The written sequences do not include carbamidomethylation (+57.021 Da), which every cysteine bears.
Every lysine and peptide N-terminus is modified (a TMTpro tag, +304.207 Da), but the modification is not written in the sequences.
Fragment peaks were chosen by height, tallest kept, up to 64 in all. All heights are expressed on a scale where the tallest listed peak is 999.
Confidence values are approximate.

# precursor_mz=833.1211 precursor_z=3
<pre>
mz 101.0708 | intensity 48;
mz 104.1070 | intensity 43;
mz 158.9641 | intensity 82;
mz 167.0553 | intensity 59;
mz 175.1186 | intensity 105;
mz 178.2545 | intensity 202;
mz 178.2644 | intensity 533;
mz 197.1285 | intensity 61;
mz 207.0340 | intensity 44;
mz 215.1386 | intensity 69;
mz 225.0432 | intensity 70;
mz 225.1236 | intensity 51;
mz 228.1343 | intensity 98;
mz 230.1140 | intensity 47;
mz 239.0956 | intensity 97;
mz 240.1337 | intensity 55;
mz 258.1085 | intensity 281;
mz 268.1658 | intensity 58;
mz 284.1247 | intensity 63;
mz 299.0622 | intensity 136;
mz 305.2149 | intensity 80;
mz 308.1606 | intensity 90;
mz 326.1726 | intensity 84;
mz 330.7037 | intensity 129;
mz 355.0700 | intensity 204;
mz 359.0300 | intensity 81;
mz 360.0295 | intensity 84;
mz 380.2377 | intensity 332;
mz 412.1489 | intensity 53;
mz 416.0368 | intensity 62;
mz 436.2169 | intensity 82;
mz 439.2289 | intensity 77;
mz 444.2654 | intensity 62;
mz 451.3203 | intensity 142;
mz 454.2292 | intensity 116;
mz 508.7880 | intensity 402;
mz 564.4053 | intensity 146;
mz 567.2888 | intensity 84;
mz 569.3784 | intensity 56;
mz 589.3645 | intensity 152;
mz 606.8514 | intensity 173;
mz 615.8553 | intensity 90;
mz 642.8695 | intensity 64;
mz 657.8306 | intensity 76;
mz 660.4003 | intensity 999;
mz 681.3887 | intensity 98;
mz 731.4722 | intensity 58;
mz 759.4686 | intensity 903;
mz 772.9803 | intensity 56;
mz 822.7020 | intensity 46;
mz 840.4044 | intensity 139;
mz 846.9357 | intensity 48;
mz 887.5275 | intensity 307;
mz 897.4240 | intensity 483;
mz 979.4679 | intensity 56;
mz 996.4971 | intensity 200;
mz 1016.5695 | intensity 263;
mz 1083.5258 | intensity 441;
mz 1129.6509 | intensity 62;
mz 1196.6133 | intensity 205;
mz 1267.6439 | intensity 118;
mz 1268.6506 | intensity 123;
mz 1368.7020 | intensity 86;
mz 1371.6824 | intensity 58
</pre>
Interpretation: GLGGAVQELTALSVGCIQTYR [secure, 99%]
Formula: C102[13C]7H182N28[15N]2O34S
Calculated mass: 2496.3331 Da
Error: +3.3 ppm
Matched intensity: 56%
Cleavages seen: 15 of 20
Organism: Mus musculus
Neutral mass: 2496.341 Da
Ions assigned:
ion	m/z
imm Q	101.0708
y1	175.1186
int(LT-H2O)	197.1285
int(LT)	215.1386
int(VQ)	228.1343
int(QT)	230.1140
int(QE)	258.1085
cleaved tag	305.2149
y3	439.2289
y4	567.2888
b4	589.3645
b5	660.4003
a6	731.4722
b6	759.4686
y6	840.4044
b7	887.5275
y7	897.4240
y8-NH3	979.4679
y8	996.4971
b8	1016.5695
y9	1083.5258
b9	1129.6509
y10	1196.6133
y11	1267.6439
y11 13C	1268.6506
y12	1368.7020

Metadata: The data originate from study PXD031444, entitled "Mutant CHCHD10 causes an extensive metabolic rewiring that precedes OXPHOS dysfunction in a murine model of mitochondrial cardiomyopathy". This sample is of Mus musculus origin. Experimental condition: material: heart. Digestion of the proteins employed trypsin. Instrument: Orbitrap Fusion Lumos; fragmentation: HCD.